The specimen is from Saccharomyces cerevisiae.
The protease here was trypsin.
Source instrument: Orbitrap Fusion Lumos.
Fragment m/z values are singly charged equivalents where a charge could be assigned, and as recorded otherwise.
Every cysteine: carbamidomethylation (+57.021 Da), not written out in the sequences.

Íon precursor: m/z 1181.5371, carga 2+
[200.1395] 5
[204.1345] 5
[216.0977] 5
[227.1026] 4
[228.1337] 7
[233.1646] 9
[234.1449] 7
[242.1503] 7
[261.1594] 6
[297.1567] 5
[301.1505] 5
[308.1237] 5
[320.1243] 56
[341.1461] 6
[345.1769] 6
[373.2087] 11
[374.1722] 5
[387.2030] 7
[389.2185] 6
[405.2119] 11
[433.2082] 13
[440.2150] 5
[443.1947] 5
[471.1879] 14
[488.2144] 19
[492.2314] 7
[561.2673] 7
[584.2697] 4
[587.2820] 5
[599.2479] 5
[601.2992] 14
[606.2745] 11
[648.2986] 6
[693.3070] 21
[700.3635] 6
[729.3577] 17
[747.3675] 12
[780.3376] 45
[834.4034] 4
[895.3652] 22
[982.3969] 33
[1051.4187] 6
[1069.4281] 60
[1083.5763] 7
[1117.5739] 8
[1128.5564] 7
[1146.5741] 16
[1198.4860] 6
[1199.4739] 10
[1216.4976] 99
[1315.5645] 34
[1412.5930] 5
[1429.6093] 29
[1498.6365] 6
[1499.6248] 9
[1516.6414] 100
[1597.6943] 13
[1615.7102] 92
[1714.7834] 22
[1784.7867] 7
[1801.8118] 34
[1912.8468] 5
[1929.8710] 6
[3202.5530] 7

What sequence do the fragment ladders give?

At charge 2+, a precursor m/z of 1181.5371 gives a neutral mass of 2361.060 Da.

y ladder (C-terminus first), start = water + proton (19.018):
y2 234.1449: +215.1271 = a gap that could be K + S
y4 492.2314: +258.0865 = a mass that would fit E + E
y5 606.2745: +114.0431 = N
y6 693.3070: +87.0325 = S
y7 780.3376: +87.0306 = S
y8 895.3652: +115.0276 = D
y9 982.3969: +87.0317 = S
y10 1069.4281: +87.0312 = S
y11 1216.4976: +147.0695 = F
y12 1315.5645: +99.0669 = V
y13 1429.6093: +114.0448 = N
y14 1516.6414: +87.0321 = S
y15 1615.7102: +99.0688 = V
y16 1714.7834: +99.0732 = V
y17 1801.8118: +87.0284 = S
y18 1929.8710: +128.0592 = Q
Subtract the last y ion from the whole peptide (MH+): 432.20 = a stretch that the mass alone does not identify

b-ion ladder, read starting at the N-terminus, from a single proton (1.007):
b ion 320.1243: +319.1170 = a stretch that the mass alone does not identify
b ion 433.2082: +113.0839 = L/I
b ion 561.2673: +128.0591 = Q
b ion 648.2986: +87.0313 = S
b ion 747.3675: +99.0689 = V
b ion 1146.5741: +399.2066 = a stretch that the mass alone does not identify

So far the sequence reads [gap 319.1170]LQSVVSNVFSSDSSN[gap 258.0865][gap 215.1271], with masses in place of the unread parts. Any L could be I.

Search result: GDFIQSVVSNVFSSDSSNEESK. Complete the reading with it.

319.1170 Da is GDF, whose residues add up to 319.117.
258.0865 Da is EE, whose residues add up to 258.085.
215.1271 Da is SK, whose residues add up to 215.127.
Peptide mass: 2361.061 Da (calculated).

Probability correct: 99%
Labelled peaks: 216.0977 is int(QS), 233.1646 is int(FI-CO), 234.1449 is y2, 242.1503 is int(IQ), 261.1594 is int(FI), 301.1505 is int(VSN), 320.1243 is b3, 345.1769 is y3-H2O, 373.2087 is int(SVVS), 389.2185 is int(FIQ), 405.2119 is a4, 433.2082 is b4, 492.2314 is y4, 561.2673 is b5, 606.2745 is y5, 648.2986 is b6, 693.3070 is y6, 729.3577 is b7-H2O, 747.3675 is b7, 780.3376 is y7, 895.3652 is y8, 982.3969 is y9, 1051.4187 is y10-H2O, 1069.4281 is y10, 1146.5741 is b11, 1198.4860 is y11-H2O, 1199.4739 is y11-NH3, 1216.4976 is y11, 1315.5645 is y12, 1412.5930 is y13-NH3, 1429.6093 is y13, 1498.6365 is y14-H2O, 1499.6248 is y14-NH3, 1516.6414 is y14, 1597.6943 is y15-H2O, 1615.7102 is y15, 1714.7834 is y16, 1784.7867 is y17-NH3, 1801.8118 is y17, 1912.8468 is y18-NH3, 1929.8710 is y18